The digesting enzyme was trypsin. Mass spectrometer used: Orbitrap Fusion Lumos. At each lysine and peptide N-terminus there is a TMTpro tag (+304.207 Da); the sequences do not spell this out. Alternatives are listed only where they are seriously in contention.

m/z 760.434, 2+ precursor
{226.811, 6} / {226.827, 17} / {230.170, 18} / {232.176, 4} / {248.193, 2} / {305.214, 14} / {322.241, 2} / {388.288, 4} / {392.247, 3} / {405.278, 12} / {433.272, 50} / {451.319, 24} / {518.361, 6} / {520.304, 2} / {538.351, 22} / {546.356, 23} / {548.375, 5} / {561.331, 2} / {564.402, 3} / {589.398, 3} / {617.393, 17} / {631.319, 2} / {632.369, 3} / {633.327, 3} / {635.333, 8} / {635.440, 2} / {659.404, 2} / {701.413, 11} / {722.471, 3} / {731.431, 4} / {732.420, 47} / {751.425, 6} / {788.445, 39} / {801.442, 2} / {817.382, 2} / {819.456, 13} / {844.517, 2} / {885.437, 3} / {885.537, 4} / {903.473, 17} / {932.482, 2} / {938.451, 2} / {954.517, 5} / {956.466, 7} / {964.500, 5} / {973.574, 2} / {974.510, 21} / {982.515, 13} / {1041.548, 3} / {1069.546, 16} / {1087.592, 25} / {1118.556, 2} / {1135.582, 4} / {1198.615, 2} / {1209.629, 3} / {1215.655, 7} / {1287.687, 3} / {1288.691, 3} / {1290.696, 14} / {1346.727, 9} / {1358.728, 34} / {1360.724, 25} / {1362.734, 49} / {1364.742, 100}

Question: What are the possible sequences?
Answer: QLADSYSK (confident, 99%)

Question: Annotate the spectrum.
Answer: 305.214 (cleaved tag); 405.278 (a1); 433.272 (b1); 451.319 (y1); 518.361 (a2); 538.351 (y2); 546.356 (b2); 589.398 (a3); 617.393 (b3); 701.413 (y3); 732.420 (b4); 751.425 (parent-H2O²⁺); 788.445 (y4); 801.442 (b5-H2O); 819.456 (b5); 903.473 (y5); 954.517 (a6); 964.500 (b6-H2O); 974.510 (y6); 982.515 (b6); 1041.548 (a7); 1069.546 (b7); 1087.592 (y7)

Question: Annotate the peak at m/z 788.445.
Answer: The peak at m/z 788.445 belongs to y4, i.e. the last 4 residues (SYSK), charge 1+.

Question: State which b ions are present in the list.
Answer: b1, b2, b3, b4, b5, b6 and b7.

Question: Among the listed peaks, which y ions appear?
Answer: y1, y2, y3, y4, y5, y6 and y7.